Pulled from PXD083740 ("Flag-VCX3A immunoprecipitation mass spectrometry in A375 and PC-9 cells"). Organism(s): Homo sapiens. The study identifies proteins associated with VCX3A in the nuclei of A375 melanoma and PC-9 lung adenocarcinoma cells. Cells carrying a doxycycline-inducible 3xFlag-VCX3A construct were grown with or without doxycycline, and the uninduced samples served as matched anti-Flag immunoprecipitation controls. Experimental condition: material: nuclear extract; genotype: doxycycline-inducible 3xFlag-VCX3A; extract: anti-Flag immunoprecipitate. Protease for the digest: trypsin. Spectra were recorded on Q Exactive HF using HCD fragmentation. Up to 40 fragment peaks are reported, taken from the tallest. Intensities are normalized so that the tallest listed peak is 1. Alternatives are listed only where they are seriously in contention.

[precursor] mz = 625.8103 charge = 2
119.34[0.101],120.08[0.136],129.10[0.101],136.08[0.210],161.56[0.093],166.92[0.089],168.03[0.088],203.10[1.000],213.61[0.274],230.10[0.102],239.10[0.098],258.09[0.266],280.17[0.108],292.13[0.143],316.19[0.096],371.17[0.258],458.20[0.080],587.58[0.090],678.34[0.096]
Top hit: TTYQALPC[+57.0215]LPS, probability 65%
Peaks accounted for:
119.34[0.101] <none>,120.08[0.136] <none>,129.10[0.101] <none>,136.08[0.210] <immonium Y>,161.56[0.093] <none>,166.92[0.089] <none>,168.03[0.088] <none>,203.10[1.000] <b2>,213.61[0.274] <none>,230.10[0.102] <int. PC[+57.0215]-28>,239.10[0.098] <none>,258.09[0.266] <int. PC[+57.0215]>,280.17[0.108] <none>,292.13[0.143] <int. YQ>,316.19[0.096] <y3>,371.17[0.258] <int. LPC[+57.0215]>,458.20[0.080] <none>,587.58[0.090] <none>,678.34[0.096] <b6>